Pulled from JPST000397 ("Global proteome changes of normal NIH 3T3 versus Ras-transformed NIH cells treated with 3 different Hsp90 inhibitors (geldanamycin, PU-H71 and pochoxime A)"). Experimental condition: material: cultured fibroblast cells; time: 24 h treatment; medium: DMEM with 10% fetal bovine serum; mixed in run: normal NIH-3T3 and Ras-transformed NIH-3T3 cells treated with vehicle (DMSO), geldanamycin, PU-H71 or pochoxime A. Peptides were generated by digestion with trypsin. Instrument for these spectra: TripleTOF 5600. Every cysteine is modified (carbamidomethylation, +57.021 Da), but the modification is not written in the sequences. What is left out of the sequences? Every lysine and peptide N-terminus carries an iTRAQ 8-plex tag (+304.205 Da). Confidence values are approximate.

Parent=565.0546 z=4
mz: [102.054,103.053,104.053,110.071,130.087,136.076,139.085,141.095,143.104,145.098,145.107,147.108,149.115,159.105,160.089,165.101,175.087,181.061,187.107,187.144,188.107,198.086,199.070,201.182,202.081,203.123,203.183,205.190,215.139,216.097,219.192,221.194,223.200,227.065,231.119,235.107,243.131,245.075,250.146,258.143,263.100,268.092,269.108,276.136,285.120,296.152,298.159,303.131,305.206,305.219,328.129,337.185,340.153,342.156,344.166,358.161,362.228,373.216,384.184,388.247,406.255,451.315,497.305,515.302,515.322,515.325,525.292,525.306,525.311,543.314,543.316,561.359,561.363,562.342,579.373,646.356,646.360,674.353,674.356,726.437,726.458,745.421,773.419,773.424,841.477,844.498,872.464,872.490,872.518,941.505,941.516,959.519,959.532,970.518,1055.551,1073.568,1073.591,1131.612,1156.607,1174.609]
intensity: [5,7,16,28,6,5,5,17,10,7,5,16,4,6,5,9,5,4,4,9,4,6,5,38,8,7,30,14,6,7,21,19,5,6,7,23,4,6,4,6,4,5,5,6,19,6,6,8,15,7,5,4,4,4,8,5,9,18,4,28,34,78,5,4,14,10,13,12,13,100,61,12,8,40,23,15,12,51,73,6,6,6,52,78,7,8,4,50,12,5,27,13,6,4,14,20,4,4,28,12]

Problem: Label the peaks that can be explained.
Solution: y1 451.315; y2 579.373; y3 726.437; y4 841.477; y5 970.518; b1 406.255; b2 543.316; b3 674.356; b4 773.424; b5 872.490; b6 959.532; b7 1073.568; b8 1174.609; y2-18 561.363; y2-17 562.342; b2-18 525.311; b6-18 941.516; b7-18 1055.551; b8-18 1156.607; a2 515.325; a3 646.360; a5 844.498; int. VS 187.107; int. TL-28 187.144; int. NT-18 198.086; int. SN 202.081; int. TL 215.139; int. NT 216.097; int. ED-18 227.065; int. DF-28 235.107; int. LE 243.131; int. ED 245.075; int. DF 263.100; int. LED 358.161; Imm-E 102.054; Imm-M 104.053; Imm-H 110.071

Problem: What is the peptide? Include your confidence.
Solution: THMVVSNTLEDFQK (0.99)

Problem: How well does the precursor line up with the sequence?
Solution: Using the theoretical m/z of 565.0581, one obtains an error of -6.2 ppm.

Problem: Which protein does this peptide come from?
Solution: Bifunctional glutamate/proline--tRNA ligase (Eprs1, Q8CGC7), residues 1422 to 1435.